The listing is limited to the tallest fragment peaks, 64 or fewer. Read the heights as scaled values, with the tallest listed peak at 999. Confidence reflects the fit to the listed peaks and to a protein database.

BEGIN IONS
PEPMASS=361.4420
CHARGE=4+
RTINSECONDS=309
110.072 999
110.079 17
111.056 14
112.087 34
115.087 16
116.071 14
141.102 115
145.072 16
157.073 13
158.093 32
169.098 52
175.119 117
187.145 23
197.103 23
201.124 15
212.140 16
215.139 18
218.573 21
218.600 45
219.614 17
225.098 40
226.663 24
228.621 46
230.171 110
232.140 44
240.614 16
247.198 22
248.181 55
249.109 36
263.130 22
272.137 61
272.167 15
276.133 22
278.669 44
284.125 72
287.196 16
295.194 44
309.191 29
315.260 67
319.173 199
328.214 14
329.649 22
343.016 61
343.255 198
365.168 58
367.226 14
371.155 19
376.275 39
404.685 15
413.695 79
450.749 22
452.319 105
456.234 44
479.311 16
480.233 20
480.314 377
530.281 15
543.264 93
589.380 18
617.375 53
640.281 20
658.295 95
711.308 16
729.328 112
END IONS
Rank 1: [TMT6plex]-LHHPADSHSGR
Assignment confidence: confident
Elemental formula: C58[13C]4H96N21[15N]O18
Precursor mass error: +0.8 ppm
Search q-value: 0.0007
Protein: COMM domain-containing protein 5 (Commd5, Q9ERR2)
Organism: Rattus norvegicus
Specificity: one end was not made by the enzyme
Order taken from the database: none
Assignments: 110.072 H immonium, 112.087 R-NH3 immonium, 141.102 internal PA-CO, 158.093 y1-NH3, 169.098 internal PA, 175.119 y1, 197.103 internal SH-CO, 219.614 y4-H2O^2, 225.098 internal SH, 228.621 y4^2, 230.171 whole tag, 232.140 y2, 263.130 y5-H2O^2, 272.137 y5^2, 276.133 y8^3, 284.125 internal PAD, 309.191 b3^2, 315.260 a1, 319.173 y3, 329.649 y6^2, 343.255 b1, 365.168 y7^2, 371.155 internal PADS, 404.685 y8-H2O^2, 413.695 y8^2, 450.749 b6^2, 452.319 a2, 456.234 y4, 480.314 b2, 543.264 y5, 589.380 a3, 617.375 b3, 640.281 y6-H2O, 658.295 y6, 729.328 y7

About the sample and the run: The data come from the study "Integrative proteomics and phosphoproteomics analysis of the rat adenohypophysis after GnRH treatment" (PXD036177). Taxon: Rattus norvegicus. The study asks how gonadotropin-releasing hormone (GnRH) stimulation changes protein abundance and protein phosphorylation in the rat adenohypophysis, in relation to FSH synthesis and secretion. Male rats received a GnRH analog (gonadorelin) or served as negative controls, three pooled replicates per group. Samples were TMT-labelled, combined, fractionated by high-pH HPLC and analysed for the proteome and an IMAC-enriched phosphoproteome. Conditions of this sample: material: adenohypophysis; multiplexed conditions: negative control and GnRH (gonadorelin) treated. Digestion enzyme: trypsin. How were the spectra acquired? On Q Exactive HF, using HCD.